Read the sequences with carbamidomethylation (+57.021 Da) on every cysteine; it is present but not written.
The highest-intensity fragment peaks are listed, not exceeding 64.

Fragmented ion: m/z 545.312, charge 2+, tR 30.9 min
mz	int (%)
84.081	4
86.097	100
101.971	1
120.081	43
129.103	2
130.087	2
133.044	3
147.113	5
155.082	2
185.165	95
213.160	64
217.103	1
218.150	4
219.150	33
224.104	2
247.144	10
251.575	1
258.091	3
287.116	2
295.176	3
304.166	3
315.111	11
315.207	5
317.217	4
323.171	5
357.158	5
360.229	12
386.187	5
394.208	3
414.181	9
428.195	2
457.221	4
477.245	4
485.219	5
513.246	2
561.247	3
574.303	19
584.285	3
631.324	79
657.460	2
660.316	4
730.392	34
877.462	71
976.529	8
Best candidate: IVFVGPCVAK
Confidence in the match: 99%
Competing matches: none close
Modified residues: only the fixed ones
Cleavages seen: 9 of 9
Protein's organism: Anaerostipes caccae
Measured neutral mass: 1088.609 Da
Order not fixed by the main ion series: none
Identified fragments:
- imm(K-NH3), 84.08
- imm(L/I), 86.10
- imm(F), 120.08
- y1-H2O+, 129.10
- y1-NH3+, 130.09
- imm(C(cam)), 133.04
- y1+, 147.11
- int(GP), 155.08
- a2+, 185.17
- b2+, 213.16
- y2+, 218.15
- int(VF-CO), 219.15
- int(VF), 247.14
- int(PC), 258.09
- int(FVG), 304.17
- int(GPC), 315.11
- y3+, 317.22
- int(PCV), 357.16
- b3+, 360.23
- int(VGPC), 414.18
- int(PCVA), 428.20
- y4+, 477.25
- y5+, 574.30
- y6+, 631.32
- y7+, 730.39
- y8+, 877.46
- y9+, 976.53

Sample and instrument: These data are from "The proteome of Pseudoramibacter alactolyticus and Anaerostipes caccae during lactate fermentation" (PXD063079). Species listed for the study: Anaerostipes caccae and Pseudoramibacter alactolyticus. Experimental condition: material: cells; time: mid-exponential phase. Proteins were proteolysed with trypsin. MS2 spectra: HCD, acquired on Q Exactive.